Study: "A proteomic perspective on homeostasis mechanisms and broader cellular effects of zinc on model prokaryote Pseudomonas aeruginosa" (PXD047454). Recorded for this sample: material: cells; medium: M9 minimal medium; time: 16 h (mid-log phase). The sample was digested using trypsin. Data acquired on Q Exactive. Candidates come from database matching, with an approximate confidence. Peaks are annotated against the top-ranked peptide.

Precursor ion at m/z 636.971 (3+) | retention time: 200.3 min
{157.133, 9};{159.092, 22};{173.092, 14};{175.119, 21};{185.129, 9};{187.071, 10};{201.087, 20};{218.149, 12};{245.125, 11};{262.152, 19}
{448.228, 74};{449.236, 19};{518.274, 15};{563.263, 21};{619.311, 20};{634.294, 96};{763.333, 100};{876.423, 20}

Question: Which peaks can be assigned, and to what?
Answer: y1 175.119 | y2 262.152 | y3 448.228 | y4 563.263 | y5 634.294 | y6 763.333 | y7 876.423 | b6 619.311 | y2-NH3 245.125 | int LA-CO 157.133 | int EA-CO 173.092 | int LA 185.129 | int AD 187.071 | int EA 201.087 | immonium W 159.092

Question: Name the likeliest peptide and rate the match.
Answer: TSLAM[Oxidation]VVADELEADWSR
Chance of being right: 0.99

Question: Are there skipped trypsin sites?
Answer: The peptide contains none.